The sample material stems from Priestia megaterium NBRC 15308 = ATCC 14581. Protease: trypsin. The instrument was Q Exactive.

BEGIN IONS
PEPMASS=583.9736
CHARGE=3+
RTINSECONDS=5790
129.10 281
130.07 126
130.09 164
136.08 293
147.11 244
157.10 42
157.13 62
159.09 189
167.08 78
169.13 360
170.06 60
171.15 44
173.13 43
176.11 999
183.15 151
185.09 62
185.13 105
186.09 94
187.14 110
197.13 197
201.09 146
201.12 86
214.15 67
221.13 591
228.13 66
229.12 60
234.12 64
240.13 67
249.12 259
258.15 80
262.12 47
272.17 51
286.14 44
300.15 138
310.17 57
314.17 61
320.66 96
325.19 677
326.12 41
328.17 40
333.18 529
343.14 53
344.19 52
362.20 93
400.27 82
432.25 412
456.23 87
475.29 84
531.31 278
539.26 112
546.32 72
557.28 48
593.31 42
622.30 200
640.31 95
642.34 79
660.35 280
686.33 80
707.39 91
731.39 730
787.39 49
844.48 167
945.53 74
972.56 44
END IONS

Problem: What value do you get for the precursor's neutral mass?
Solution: The calculation (m/z − 1.00728) × 3 returns 1748.899 Da.

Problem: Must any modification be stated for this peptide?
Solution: None to report.

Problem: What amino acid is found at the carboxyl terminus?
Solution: Lysine [K].

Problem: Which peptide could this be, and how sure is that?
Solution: FTPVQMTTLAEVVGEK, 99%

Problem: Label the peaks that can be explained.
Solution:
m/z 129.10: y1-H2O+
m/z 130.09: y1-NH3+
m/z 147.11: y1+
m/z 221.13: a2+
m/z 249.12: b2+
m/z 258.15: y2-H2O+
m/z 286.14: internal VGE
m/z 300.15: internal AEV
m/z 325.19: internal PVQ
m/z 328.17: b3-H2O+
m/z 333.18: y3+
m/z 432.25: y4+
m/z 456.23: internal PVQM
m/z 531.31: y5+
m/z 557.28: internal PVQMT
m/z 642.34: y6-H2O+
m/z 660.35: y6+
m/z 686.33: b6-H2O+
m/z 731.39: y7+
m/z 844.48: y8+
m/z 945.53: y9+